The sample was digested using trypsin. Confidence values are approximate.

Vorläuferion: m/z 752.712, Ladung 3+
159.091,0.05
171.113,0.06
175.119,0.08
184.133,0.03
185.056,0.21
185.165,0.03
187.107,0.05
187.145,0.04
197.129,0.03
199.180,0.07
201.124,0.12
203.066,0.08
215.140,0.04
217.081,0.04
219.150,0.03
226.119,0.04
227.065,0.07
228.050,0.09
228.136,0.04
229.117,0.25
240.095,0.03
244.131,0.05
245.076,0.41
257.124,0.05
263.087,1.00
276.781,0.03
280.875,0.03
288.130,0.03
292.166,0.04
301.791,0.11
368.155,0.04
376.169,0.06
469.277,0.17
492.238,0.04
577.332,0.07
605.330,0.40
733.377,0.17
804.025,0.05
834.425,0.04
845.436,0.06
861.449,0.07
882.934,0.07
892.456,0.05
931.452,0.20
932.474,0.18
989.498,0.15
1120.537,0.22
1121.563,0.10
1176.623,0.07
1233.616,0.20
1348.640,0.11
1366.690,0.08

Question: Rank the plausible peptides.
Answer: {"KYEAIQQQMLDKFASVIDE": "firm"}

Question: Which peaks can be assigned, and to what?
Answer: 187.107 int. SV; 201.124 int. LD-CO; 229.117 int. LD; 245.076 y2-H2O; 257.124 int. QQ; 263.087 y2; 292.166 b2; 376.169 y3; 492.238 b4; 577.332 a5; 605.330 b5; 733.377 b6; 861.449 b7; 882.934 y15(2+); 932.474 b16-NH3(2+); 989.498 b8; 1120.537 b9; 1233.616 b10; 1348.640 b11

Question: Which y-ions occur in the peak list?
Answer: y2, y3 and y15.

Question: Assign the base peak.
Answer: m/z 263.087 is assigned as y2, that is, the last 2 residues (DE), charge 1+.